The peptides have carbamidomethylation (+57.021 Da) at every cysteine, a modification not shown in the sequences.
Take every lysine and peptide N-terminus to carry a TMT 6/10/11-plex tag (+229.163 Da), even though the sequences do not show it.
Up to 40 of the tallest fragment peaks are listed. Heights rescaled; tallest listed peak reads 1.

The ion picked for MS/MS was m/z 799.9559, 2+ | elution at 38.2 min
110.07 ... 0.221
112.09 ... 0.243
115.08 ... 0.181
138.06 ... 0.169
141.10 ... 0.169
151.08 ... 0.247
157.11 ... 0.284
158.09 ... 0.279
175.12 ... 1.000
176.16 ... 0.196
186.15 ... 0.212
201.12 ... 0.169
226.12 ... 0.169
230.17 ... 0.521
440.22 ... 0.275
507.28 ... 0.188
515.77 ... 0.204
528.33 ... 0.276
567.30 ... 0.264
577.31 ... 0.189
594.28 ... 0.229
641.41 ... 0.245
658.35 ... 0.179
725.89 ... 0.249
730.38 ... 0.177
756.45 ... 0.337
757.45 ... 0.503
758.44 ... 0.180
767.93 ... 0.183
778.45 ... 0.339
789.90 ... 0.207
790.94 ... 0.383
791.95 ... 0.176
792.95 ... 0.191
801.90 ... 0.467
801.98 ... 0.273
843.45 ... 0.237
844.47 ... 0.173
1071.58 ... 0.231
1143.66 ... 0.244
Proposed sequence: GQLLDLTTAPQGR
P(correct): 65%
Competing matches: none close
Interpreted peaks: 175.12 is y1; 730.38 is y7; 843.45 is y8; 1071.58 is y10; 528.33 is b3; 641.41 is b4; 756.45 is b5; 157.11 is y1-H2O; 158.09 is y1-NH3; 440.22 is y4-NH3; 790.94 is precursor-H2O++; 112.09 is imm(R-NH3); 230.17 is whole tag

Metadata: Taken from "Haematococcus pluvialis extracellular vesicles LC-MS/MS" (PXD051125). Recorded for this sample: organism: Haematococcus pluvialis; material: extracellular vesicles from culture medium; treatment: high light (350 µmol/m2/s) and sodium acetate (45 mM) stress; extract: exosome protein extraction kit, tryptic peptides; method: TMT labelling, HPLC fractionation, LC-MS/MS. Proteolytic enzyme: trypsin.